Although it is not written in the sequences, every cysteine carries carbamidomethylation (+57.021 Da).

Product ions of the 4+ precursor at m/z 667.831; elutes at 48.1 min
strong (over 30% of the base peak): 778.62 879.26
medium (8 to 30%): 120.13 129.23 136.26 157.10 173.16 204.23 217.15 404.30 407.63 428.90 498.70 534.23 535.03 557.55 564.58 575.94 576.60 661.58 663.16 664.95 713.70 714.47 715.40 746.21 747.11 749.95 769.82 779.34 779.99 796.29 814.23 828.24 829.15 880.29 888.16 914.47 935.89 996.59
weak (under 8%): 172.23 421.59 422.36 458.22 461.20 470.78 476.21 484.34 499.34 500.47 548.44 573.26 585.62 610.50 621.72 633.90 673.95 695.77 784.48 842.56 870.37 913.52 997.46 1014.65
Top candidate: LVHGQCFATVGAVSNPDHM[Oxidation]NISLGK [confident, 98%]
Modifications: oxidation on M19
Elemental formula: C114H182N34O36S2
Theoretical neutral mass: 2667.2897 Da
Explained intensity: 33%
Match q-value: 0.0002
Protein match: Large ribosomal subunit protein uL2 (rplB, A9W4Q4)
Species: Methylorubrum extorquens
Precursor neutral mass: 2667.295 Da
Peaks accounted for: 778.62: y7+ or y15++; 664.95: y12++; 714.47: y13++ or b14++; 564.58: y10++; 120.13: F immonium; 996.59: b9-H2O+; 828.24: y16++; 129.23: y1-H2O+; 557.55: b10++; 404.30: y4+; 204.23: y2+; 913.52: b8+; 842.56: b7+; 997.46: b9-H2O+ isotope; 1014.65: b9+

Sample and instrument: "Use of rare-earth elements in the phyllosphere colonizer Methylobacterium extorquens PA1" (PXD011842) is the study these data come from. Taxon: Methylorubrum extorquens PA1. Recorded for this sample: strain: PA1; material: bacterial cells. The proteins had been digested by trypsin. How were the spectra acquired? On Orbitrap Fusion, using HCD. Fragment m/z values are accurate only to about 0.5.